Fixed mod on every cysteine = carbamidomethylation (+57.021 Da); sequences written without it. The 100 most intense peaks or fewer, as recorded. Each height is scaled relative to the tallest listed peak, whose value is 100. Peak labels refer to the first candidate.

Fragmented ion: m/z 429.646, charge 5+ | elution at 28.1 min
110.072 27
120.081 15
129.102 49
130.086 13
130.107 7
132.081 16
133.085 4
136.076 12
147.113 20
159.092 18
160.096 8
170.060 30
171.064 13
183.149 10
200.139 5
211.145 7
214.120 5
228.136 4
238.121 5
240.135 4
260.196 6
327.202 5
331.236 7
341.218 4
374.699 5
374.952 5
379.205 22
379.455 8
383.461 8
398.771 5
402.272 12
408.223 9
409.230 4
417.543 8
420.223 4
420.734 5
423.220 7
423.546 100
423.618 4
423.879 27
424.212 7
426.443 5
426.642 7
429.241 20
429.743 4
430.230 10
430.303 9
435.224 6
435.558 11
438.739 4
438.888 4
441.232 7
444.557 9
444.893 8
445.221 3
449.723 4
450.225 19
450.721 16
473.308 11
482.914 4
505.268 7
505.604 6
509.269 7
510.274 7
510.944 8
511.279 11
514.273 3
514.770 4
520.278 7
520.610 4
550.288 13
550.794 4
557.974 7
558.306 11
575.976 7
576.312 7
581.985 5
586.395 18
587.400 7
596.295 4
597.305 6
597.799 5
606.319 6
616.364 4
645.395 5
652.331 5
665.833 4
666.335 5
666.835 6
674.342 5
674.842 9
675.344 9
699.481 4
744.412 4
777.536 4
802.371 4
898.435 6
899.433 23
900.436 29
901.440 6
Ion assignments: y1-18 = 129.102, immonium H = 110.072, y1 = 147.113, b11^3 = 450.225, y6 = 586.395, immonium F = 120.081, y1-17 = 130.086, y4 = 402.272, b14^3 iso1 = 558.306, y5 = 473.308, b11^2 = 674.842, b11^2 iso1 = 675.344, y1-18 iso1 = 130.107, y3 = 331.236, y6 iso1 = 587.400, b13^3 = 520.278, b14^3 = 557.974, b10-18^2 = 597.305, b11-17^2 iso1 = 666.835, y2 = 260.196, b10^2 = 606.319, y8^2 = 398.771, b11-17^2 = 666.335, int(LAAA) = 327.202, int(AAA) = 214.120, y7 = 699.481, b13^3 iso1 = 520.610, b7^2 = 438.739, b11-18^2 = 665.833, b2-18 = 240.135
Proposed sequence: KEKPQQHSFTHPLLAAALK 99%
Mods: none
Elemental formula: C98H158N28O26
Theoretical neutral mass: 2143.1902 Da
Bond coverage: 10 of 18
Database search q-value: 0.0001

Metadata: This one is from Mus musculus. Conditions of this sample: material: primary myoblasts; genotype: floxed control (Tnf flox); time: 2 days differentiation; extract: nuclear protein fraction. The sample was digested using trypsin. For these measurements the instrument was Orbitrap Exploris 480 and fragmentation was done by HCD.